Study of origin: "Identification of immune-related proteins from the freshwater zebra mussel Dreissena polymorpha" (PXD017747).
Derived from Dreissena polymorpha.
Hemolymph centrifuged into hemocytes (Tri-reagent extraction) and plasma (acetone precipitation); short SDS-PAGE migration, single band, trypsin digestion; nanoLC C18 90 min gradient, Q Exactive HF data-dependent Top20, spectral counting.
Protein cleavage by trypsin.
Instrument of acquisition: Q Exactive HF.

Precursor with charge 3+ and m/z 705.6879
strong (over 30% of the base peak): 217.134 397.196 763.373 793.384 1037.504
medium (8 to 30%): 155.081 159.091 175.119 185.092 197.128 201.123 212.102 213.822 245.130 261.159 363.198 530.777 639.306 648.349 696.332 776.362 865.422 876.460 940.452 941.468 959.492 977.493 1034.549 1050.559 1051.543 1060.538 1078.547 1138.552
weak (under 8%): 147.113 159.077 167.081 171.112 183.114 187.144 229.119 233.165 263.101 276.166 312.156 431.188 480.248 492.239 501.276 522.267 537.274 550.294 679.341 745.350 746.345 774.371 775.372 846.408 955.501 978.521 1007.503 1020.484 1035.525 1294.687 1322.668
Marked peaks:
- y9, 1037.50
- y7, 793.38
- b7, 763.37
- int(PF-CO), 217.13
- y7^2+, 397.20
- b9-H2O, 959.49
- b8, 876.46
- y6, 696.33
- y1, 175.12
- b6, 648.35
- a10, 1050.56
- y8, 940.45
- int(PF), 245.13
- b10-H2O, 1060.54
- b10-H2O^2+, 530.78
- b10, 1078.55
- y7-NH3, 776.36
- b9, 977.49
- y3, 363.20
- y5, 639.31
- int(PG), 155.08
- int(LS), 201.12
- y10, 1138.55
- b5, 501.28
- y7-H2O, 775.37
- b9-H2O^2+, 480.25
- b7-NH3, 746.35
- int(DL), 229.12
- y4, 492.24
- y9-NH3, 1020.48
- y2, 276.17
- int(FD), 263.10
- b12, 1322.67
- int(LS-H2O), 183.11
Candidate: RLSGSFDLTTPFPGFESTR
Reliability: very strong
Modifications: none
Elemental formula: C95H143N25O30
Monoisotopic mass: 2114.0433 Da
Intensity explained: 77%
Bond coverage: 14 of 18
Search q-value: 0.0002
Species: Dreissena polymorpha
Measured neutral mass: 2114.042 Da
Order taken from the database: R1-S5